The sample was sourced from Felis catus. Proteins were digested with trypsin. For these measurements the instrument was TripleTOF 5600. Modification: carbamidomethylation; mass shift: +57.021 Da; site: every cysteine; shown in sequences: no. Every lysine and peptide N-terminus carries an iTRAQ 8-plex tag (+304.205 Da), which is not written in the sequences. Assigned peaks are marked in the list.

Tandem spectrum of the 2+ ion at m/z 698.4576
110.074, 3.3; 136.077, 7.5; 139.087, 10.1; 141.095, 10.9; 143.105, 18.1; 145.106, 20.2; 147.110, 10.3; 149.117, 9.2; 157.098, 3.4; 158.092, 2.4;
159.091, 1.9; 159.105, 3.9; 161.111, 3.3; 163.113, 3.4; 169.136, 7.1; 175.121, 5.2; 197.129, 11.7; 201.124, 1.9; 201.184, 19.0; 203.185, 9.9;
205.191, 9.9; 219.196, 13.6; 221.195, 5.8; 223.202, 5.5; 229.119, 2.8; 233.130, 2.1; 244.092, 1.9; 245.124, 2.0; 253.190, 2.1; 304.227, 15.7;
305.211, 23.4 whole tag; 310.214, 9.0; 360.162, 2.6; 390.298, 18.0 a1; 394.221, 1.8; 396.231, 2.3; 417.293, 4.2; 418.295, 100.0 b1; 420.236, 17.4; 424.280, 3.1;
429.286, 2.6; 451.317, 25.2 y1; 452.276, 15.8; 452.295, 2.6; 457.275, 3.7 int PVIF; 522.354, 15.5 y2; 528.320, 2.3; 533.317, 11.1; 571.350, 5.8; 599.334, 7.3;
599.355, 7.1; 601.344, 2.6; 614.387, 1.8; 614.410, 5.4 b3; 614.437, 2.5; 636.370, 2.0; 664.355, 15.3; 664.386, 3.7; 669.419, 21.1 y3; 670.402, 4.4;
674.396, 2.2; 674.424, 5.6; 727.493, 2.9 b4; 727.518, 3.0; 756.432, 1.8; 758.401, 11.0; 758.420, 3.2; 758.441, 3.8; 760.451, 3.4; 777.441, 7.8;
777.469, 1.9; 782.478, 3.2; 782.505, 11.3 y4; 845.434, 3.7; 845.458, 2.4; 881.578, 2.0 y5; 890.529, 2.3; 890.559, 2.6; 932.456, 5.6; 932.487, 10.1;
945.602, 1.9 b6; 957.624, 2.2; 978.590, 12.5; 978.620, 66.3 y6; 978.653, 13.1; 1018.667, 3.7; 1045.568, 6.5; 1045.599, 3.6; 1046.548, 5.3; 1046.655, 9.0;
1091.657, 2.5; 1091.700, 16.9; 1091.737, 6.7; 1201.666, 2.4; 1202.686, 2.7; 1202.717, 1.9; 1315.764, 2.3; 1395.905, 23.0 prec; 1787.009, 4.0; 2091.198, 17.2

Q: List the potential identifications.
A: LPVIFAK, probability 0.99

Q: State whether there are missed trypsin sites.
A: Missed cleavages: none.

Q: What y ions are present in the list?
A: y1, y2, y3, y4, y5 and y6.